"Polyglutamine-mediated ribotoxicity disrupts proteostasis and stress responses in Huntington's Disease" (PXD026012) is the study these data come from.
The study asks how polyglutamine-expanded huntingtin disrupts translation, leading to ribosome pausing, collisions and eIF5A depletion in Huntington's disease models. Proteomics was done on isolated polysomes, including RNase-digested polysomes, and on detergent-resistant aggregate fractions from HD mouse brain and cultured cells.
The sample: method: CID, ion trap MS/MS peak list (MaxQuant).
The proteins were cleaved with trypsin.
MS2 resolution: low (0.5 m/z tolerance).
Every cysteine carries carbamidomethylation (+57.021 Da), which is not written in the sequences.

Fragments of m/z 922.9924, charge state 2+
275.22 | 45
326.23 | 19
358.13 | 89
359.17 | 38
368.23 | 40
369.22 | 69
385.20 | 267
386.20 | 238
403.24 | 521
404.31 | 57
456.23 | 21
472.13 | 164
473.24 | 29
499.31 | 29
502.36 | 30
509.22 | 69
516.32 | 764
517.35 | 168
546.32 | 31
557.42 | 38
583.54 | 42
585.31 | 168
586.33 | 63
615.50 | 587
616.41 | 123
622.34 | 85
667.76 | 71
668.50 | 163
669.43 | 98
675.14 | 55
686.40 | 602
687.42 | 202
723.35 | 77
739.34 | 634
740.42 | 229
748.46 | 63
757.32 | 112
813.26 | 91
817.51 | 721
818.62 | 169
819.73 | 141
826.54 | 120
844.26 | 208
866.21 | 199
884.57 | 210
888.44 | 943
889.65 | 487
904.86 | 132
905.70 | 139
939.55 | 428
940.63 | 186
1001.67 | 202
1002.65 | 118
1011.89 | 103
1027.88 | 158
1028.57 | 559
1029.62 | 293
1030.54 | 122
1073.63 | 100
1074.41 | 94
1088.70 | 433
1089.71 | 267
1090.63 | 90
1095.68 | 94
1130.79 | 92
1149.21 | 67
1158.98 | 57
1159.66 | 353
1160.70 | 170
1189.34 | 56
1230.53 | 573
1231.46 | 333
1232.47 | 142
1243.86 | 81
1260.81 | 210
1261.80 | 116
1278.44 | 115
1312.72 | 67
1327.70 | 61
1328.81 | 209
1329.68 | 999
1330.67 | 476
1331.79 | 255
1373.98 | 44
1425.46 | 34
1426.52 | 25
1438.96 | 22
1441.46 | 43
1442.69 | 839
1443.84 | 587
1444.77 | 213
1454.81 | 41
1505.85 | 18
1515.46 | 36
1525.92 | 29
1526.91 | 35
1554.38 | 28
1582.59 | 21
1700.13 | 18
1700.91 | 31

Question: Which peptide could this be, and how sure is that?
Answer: [Carbamyl]-ALEDITASIAMAVIQQK
Reliability: good

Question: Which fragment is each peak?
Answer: y2 at 275.22; y3 at 403.24; y4 at 516.32; y5 at 615.50; y6 at 686.40; y7 at 817.51; y8 at 888.44; y9 at 1001.67; y10 at 1088.70; y11 at 1159.66; y12 at 1260.81; y16^2 at 866.21; b4 at 472.13; b5 at 585.31; b7 at 757.32; b10 at 1028.57; b12 at 1230.53; b13 at 1329.68; b14 at 1442.69; y3-18 at 385.20; y4-17 at 499.31; b7-18 at 739.34; b9-18 at 939.55; a5 at 557.42; y3 iso1 at 404.31; b4 iso1 at 473.24; y4 iso1 at 517.35; b5 iso1 at 586.33; y5 iso1 at 616.41; b7-18 iso1 at 740.42; y7 iso1 at 818.62; b9-18 iso1 at 940.63; y9 iso1 at 1002.65; b10 iso1 at 1029.62; y10 iso1 at 1089.71; y11 iso1 at 1160.70; b12 iso1 at 1231.46; y12 iso1 at 1261.80; b13 iso1 at 1330.67; b14 iso1 at 1443.84

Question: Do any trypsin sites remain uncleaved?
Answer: None present.